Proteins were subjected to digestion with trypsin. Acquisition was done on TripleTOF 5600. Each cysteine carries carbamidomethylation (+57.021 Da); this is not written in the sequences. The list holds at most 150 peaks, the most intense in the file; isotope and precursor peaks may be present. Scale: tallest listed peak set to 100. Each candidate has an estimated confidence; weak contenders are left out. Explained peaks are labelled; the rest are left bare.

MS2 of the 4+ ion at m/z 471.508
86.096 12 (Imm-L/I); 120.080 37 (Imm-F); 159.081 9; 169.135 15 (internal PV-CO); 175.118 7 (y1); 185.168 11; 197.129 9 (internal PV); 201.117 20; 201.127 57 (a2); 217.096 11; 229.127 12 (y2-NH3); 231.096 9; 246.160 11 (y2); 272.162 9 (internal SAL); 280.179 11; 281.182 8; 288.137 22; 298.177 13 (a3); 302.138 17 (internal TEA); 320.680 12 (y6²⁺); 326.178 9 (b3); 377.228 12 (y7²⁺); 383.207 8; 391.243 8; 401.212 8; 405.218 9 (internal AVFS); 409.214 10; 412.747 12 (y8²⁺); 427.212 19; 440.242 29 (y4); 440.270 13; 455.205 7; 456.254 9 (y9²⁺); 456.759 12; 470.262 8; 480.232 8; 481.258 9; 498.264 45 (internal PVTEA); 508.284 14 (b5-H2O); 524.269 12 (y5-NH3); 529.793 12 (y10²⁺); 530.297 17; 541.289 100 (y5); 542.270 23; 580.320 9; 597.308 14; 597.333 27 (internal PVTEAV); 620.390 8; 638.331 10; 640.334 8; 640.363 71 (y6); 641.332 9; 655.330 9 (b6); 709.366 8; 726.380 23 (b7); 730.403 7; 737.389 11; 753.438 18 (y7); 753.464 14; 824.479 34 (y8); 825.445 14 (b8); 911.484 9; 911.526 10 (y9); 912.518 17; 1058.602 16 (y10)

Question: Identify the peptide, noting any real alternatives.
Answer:
1. DLPVTEAVFSALVTGHAR (confidence 99%)

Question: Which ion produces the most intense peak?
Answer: The peak at m/z 541.289 is the ion y5, which here means the last 5 residues (TGHAR), charge 1+.